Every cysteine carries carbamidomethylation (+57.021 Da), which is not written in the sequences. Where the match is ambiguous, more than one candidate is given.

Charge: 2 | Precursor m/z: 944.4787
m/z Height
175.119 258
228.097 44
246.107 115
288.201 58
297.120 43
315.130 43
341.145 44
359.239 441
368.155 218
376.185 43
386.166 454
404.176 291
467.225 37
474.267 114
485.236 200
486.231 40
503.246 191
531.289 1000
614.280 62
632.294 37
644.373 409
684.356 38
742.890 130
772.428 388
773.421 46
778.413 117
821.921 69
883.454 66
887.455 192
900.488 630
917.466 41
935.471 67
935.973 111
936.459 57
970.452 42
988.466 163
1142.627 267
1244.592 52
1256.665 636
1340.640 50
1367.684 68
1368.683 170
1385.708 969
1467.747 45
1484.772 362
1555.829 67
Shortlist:
1. SGTSAVENK(+114.04)QQIGDAIR, probability 0.99
Mods: a diglycine remnant of ubiquitin on K9
Molecular formula: C76H130N26O30
Calculated mass: 1886.9446 Da
Precursor mass error: -0.9 ppm
Intensity explained: 92%
Bond coverage: 14 of 16
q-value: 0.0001
Protein's organism: Mus musculus
Order taken from the database: S1-T3
Identified fragments: 175.119 y1, 228.097 b3-H2O, 246.107 b3, 288.201 y2, 315.130 b4-H2O, 359.239 y3, 386.166 b5-H2O, 404.176 b5, 474.267 y4, 485.236 b6-H2O, 486.231 b9-NH3²⁺, 503.246 b6, 531.289 y5, 614.280 b7-H2O, 632.294 b7, 644.373 y6, 684.356 y11-H2O²⁺, 742.890 y12²⁺, 772.428 y7, 778.413 y13²⁺, 821.921 y14²⁺, 883.454 y8-NH3, 900.488 y8, 935.471 p-H2O²⁺, 935.973 p-NH3²⁺, 970.452 b9-H2O, 988.466 b9, 1142.627 y9, 1244.592 b11, 1256.665 y10, 1340.640 b12-NH3, 1367.684 y11-H2O, 1368.683 y11-NH3, 1385.708 y11, 1467.747 y12-NH3, 1484.772 y12, 1555.829 y13

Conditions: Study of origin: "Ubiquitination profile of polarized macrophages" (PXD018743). Taxonomy: Mus musculus. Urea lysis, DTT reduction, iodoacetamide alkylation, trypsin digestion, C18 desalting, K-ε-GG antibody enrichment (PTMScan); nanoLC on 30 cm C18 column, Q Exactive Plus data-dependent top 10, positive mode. Sample details: material: macrophages; treatment: vehicle (PBS); extract: K-ε-GG ubiquitin remnant peptide enrichment. Proteolytic enzyme: trypsin. The fragments were produced by HCD.